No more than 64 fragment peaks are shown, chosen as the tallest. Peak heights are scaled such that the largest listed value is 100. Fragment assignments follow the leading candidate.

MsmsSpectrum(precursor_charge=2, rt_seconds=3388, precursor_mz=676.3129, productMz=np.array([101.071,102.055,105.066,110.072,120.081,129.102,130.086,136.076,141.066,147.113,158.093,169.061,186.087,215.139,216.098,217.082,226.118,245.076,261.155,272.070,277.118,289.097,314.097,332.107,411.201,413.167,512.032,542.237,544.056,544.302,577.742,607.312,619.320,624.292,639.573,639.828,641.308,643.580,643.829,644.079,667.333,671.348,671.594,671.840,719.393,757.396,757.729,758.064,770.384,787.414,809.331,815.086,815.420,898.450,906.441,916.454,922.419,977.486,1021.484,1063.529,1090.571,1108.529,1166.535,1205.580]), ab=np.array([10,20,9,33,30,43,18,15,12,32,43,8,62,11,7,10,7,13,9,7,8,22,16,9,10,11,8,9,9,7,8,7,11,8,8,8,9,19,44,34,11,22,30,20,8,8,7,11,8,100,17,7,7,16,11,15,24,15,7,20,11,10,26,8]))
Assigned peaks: 101.07 [imm Q]; 102.06 [imm E]; 120.08 [imm F]; 129.10 [y1-H2O]; 130.09 [y1-NH3]; 147.11 [y1]; 158.09 [a2]; 169.06 [b2-NH3]; 186.09 [b2]; 272.07 [b3-NH3]; 289.10 [b3]; 411.20 [internal-PANQ]; 542.24 [internal-PANQM]; 619.32 [y5]; 641.31 [internal-PANQMV]; 770.38 [y7-NH3]; 787.41 [y7]; 898.45 [y8-H2O]; 916.45 [y8]; 1063.53 [y9]; 1166.54 [y10]
Candidate: NACFEPANQMVK [99%]
Mods: none
Elemental formula: C57H90N16O18S2
Monoisotopic mass: 1350.6060 Da
Mass error: +3.8 ppm
Cleavages seen: 6 of 11
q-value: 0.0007
Cleavage: one end was not made by the enzyme

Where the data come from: The sample under study is from Mus musculus. Conditions of this sample: strain: C57BL/10J; extract: SDS lysate, MED FASP LysC and trypsin digest. Digestion was done with trypsin. Data were collected with HCD fragmentation on Q Exactive HF.